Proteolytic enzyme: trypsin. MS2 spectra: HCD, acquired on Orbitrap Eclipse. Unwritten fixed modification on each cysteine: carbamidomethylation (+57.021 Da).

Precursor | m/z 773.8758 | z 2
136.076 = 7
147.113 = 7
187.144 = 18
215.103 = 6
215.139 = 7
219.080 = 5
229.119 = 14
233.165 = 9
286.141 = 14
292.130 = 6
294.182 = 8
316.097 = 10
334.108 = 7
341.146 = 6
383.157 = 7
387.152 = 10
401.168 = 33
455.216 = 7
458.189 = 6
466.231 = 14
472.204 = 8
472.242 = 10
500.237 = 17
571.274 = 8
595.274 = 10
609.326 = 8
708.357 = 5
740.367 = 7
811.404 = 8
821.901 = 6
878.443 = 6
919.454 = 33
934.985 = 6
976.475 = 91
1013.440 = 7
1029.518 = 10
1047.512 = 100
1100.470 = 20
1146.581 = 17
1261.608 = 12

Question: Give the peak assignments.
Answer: y1 +K (147.113), y2 +F (294.182), y4 +GD (466.231), y5 +E (595.274), y6 +L (708.357), y8 +PN (919.454), y9 +G (976.475), y10 +A (1047.512), y11 +V (1146.581), y12 +D (1261.608), b3 +GDL (286.141), b4 +D (401.168), b5 +V (500.237), b6 +A (571.274), b4-18 (383.157), a5 (472.242), int. DV (215.103), int. DL (229.119)

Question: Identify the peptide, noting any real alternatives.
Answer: GDLDVAGPNLEGDFK
Chance of being right: 99%
Could also be: none

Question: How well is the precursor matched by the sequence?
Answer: A theoretical m/z of 773.8728 puts the error at +3.8 ppm.

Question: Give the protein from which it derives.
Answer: Neuroblast differentiation-associated protein AHNAK isoform X20 (Ahnak, A0A9J7GVT0), residues 3246 to 3260 (other genes whose proteins hold it: 1).

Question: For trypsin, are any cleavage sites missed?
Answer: None.

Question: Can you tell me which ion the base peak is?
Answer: At m/z 1047.512 the ion is y10, which denotes the last 10 residues (AGPNLEGDFK), charge 1+.